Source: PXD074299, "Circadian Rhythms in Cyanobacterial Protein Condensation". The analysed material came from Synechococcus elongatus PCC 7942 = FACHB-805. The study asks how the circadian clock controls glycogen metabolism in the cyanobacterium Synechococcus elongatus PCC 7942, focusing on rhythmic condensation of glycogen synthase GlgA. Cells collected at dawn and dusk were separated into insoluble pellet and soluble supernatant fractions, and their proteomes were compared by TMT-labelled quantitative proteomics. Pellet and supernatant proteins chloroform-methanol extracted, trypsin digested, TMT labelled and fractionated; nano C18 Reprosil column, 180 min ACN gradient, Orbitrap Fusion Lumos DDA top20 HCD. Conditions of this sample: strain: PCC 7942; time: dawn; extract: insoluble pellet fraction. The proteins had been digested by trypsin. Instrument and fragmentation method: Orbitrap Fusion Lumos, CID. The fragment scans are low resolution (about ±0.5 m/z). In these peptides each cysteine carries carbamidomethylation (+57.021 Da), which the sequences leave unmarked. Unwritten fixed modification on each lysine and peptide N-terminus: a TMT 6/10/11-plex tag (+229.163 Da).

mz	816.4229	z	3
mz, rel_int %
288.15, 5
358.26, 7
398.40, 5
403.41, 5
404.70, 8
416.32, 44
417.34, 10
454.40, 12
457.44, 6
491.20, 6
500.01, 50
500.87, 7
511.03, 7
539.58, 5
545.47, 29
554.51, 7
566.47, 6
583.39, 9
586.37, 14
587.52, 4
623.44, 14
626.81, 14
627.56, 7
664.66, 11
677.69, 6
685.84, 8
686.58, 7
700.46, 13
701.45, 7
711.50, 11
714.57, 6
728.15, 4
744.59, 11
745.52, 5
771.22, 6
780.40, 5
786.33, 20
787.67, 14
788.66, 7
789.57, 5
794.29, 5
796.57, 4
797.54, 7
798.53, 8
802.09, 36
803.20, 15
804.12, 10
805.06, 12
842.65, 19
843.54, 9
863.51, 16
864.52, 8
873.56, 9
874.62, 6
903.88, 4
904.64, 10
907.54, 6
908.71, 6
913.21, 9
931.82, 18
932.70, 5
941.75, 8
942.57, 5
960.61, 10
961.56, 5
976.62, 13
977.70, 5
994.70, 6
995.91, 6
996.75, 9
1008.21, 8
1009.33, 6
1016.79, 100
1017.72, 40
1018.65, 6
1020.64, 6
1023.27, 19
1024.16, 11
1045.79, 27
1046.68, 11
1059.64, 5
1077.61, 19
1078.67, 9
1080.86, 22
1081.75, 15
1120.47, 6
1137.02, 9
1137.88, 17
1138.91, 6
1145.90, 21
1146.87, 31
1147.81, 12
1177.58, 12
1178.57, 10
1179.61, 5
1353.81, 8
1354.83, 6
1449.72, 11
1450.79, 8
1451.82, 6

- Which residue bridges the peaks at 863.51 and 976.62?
  The gap is 113.11, which matches leucine or isoleucine (L/I), residue mass 113.08.

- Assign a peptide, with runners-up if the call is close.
  QVENYLTPCDRPITDQIR (confidence 0.99)

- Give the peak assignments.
  358.26 b1+ | 398.40 y3-H2O+ | 416.32 y3+ | 417.34 y3+ isotope | 457.44 b2+ | 500.01 y8++ | 583.39 y14+++ | 586.37 b3+ | 587.52 b3+ isotope | 664.66 y16+++ | 685.84 y11++ | 700.46 b4+ | 701.45 b4+ isotope | 842.65 y7+ | 843.54 y7+ isotope | 863.51 b5+ | 864.52 b5+ isotope | 908.71 b13++ | 931.82 y15++ | 976.62 b6+ | 977.70 b6+ isotope | 1016.79 b15++ | 1045.79 y17++ | 1059.64 b7-H2O+ | 1077.61 b7+ | 1078.67 b7+ isotope | 1080.86 b16++ | 1137.02 b17++ | 1449.72 b10+ | 1450.79 b10+ isotope

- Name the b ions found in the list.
  b1, b2, b3, b4, b5, b6, b7, b10, b13, b15, b16 and b17.

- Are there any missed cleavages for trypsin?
  Missed cleavages: none.